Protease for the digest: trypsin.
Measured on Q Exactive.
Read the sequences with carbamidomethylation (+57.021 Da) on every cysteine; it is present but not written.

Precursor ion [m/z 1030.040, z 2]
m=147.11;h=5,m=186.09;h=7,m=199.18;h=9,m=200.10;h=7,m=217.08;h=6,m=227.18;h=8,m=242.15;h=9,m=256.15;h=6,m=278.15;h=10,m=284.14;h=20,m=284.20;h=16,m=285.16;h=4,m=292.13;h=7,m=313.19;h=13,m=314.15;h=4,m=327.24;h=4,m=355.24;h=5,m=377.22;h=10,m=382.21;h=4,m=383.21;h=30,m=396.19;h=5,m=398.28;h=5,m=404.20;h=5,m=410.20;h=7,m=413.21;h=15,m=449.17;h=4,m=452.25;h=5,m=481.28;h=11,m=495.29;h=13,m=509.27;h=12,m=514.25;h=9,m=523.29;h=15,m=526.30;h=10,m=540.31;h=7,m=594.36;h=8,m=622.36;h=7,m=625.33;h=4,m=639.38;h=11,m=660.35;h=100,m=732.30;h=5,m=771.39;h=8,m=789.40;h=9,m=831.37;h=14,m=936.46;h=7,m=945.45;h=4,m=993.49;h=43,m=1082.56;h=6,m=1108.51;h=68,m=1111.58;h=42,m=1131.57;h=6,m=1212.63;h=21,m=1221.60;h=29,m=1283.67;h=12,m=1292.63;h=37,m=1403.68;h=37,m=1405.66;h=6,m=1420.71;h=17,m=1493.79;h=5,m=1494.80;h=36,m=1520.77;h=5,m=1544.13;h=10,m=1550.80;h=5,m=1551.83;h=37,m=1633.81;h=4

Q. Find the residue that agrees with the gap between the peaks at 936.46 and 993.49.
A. The spacing of 57.03 matches glycine (G), whose residue mass is 57.02.

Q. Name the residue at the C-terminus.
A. Lysine (K).

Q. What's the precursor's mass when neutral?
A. 2058.065 Da, calculated as (m/z − 1.00728) × 2.

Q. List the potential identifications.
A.
1. ILGAANVQALN[+0.9840]GFEPWVMK: 99%

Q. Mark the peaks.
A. 147.11: y1 +K, 278.15: y2 +M, 377.22: y3 +V, 660.35: y5 +PW, 789.40: y6 +E, 936.46: y7 +F, 993.49: y8 +G, 1108.51: y9 +N[+0.9840], 1221.60: y10 +L, 1292.63: y11 +A, 1420.71: y12 +Q, 1633.81: y14 +NV, 227.18: b2 +IL, 284.20: b3 +G, 355.24: b4 +A, 540.31: b6 +AN, 639.38: b7 +V, 771.39: y6-H2O, 1403.68: y12-NH3, 523.29: b6-NH3, 622.36: b7-NH3, 199.18: a2, 327.24: a4, 186.09: internal AN, 200.10: internal QA, 242.15: internal LGA, 256.15: internal PW-CO, 284.14: internal PW, 285.16: internal ANV, 313.19: internal QAL, 314.15: internal GAAN, 383.21: internal PWV, 413.21: internal ANVQ, 449.17: internal N[+0.9840]GFE, 514.25: internal PWVM

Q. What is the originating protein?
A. TraB/GumN family protein (FUT82_10510, A0A0B7GUG8, Treponema phagedenis), residues 126 to 144.

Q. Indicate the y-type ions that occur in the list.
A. y1, y2, y3, y5, y6, y7, y8, y9, y10, y11, y12 and y14.